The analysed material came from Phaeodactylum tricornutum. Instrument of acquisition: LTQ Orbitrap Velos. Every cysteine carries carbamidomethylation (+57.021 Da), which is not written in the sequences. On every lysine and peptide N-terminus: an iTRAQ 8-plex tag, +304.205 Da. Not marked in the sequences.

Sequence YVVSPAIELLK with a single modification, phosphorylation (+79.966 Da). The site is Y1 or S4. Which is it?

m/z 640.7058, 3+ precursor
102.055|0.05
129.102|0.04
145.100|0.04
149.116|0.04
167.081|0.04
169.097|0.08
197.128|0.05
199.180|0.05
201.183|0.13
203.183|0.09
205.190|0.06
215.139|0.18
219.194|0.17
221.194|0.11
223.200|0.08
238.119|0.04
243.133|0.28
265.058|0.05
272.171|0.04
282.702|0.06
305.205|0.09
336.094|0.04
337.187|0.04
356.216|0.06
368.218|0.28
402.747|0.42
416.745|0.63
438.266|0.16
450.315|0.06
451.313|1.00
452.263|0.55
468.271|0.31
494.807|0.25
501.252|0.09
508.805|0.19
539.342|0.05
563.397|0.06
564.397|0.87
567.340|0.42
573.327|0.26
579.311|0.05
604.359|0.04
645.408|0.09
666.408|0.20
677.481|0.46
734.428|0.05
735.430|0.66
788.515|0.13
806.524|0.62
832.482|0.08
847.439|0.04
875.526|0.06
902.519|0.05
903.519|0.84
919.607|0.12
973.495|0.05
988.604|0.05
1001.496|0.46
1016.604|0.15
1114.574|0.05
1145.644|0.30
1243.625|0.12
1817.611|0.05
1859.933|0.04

The modification resides on S4; written in full, YVVS[+79.9663]PAIELLK. Fits S4, not Y1: b1 at 468.271, b2 at 567.340 and b3 at 666.408.

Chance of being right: 0.99
Peak identities: 451.313 [y1]; 564.397 [y2]; 903.519 [b6-H3PO4]; 735.430 [b4-H3PO4]; 806.524 [y4]; 1001.496 [b6]; 677.481 [y3]; 567.340 [b2]; 468.271 [b1]; 1145.644 [b8-H3PO4]; 243.133 [internal IE]; 666.408 [b3]; 215.139 [internal IE-CO]; 1016.604 [b7-H3PO4]; 788.515 [y4-H2O]; 919.607 [y5]; 1243.625 [b8]; 305.205 [cleaved tag]; 169.097 [internal PA]; 832.482 [b5-H3PO4]; 282.702 [y2^2]; 356.216 [internal IEL]; 102.055 [immonium E]; 973.495 [a6]; 539.342 [a2]; 1114.574 [b7]; 265.058 [internal S[+79.9663]P]; 336.094 [internal S[+79.9663]PA]